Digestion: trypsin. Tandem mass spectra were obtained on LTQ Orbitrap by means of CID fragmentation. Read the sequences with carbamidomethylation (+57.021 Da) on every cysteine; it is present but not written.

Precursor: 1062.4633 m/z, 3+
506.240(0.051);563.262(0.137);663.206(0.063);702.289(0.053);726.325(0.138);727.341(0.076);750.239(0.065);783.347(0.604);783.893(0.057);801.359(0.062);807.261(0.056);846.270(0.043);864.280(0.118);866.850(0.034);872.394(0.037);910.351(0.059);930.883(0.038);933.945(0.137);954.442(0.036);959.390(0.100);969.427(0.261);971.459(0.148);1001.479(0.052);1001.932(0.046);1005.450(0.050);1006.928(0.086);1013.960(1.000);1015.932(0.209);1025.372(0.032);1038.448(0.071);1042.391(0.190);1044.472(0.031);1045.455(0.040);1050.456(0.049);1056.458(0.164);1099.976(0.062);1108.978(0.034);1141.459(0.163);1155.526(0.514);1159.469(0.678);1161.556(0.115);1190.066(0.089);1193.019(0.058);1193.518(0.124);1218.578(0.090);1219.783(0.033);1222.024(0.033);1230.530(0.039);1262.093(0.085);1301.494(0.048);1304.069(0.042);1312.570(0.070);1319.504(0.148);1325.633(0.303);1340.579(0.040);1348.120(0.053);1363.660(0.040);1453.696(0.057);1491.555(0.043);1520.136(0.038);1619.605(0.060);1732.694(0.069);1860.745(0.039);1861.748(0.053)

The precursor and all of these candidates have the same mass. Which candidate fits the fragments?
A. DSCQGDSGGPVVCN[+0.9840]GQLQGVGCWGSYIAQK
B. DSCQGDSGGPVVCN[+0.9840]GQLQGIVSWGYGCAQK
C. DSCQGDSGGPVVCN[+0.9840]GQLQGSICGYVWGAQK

Select B (DSCQGDSGGPVVCN[+0.9840]GQLQGIVSWGYGCAQK).

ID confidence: 90%
Peaks accounted for:
  506.240 y4+
  563.262 y5+
  663.206 b6+
  726.325 y6+
  750.239 b7+
  783.347 y7+
  783.893 y14++
  807.261 b8+
  846.270 b9-H2O+
  864.280 b9+
  933.945 y17++
  969.427 y8+
  1005.450 y18-NH3++
  1013.960 y18++
  1038.448 y9-H2O+
  1042.391 b11-H2O+
  1056.458 y9+
  1141.459 b12-H2O+
  1155.526 y10+
  1159.469 b12+
  1161.556 y21++
  1190.066 y22++
  1218.578 y23++
  1262.093 y24++
  1301.494 b13-H2O+
  1319.504 b13+
  1325.633 y12+
  1348.120 y26++
  1453.696 y13+
  1491.555 b15+
  1619.605 b16+
  1732.694 b17+
  1860.745 b18+
  1861.748 b18+ isotope